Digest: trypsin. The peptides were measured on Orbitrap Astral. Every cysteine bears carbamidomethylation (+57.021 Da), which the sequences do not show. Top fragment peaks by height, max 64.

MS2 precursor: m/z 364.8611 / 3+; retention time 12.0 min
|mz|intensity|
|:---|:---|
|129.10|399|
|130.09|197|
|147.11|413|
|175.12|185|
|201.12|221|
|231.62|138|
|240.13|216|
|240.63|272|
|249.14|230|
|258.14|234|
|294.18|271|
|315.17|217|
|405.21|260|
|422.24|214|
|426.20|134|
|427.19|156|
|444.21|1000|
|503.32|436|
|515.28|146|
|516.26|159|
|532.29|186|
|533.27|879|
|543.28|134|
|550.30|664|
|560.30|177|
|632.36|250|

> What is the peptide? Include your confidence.
KADEVQQFK (prob. 99%)

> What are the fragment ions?
444.21 b_4, 533.27 y_4-NH3, 550.30 y_4, 147.11 y_1, 129.10 y_1-H2O, 294.18 y_2, 405.21 y_3-NH3, 315.17 b_3, 422.24 y_3, 130.09 y_1-NH3, 532.29 y_4-H2O, 427.19 b_4-NH3, 515.28 a_5, 426.20 b_4-H2O, 543.28 b_5

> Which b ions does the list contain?
b3, b4 and b5.

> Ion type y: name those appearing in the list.
y1, y2, y3 and y4.

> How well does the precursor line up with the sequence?
Calculation gives m/z 364.8610, hence an error of +0.3 ppm.

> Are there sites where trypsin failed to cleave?
1 missed, following K1.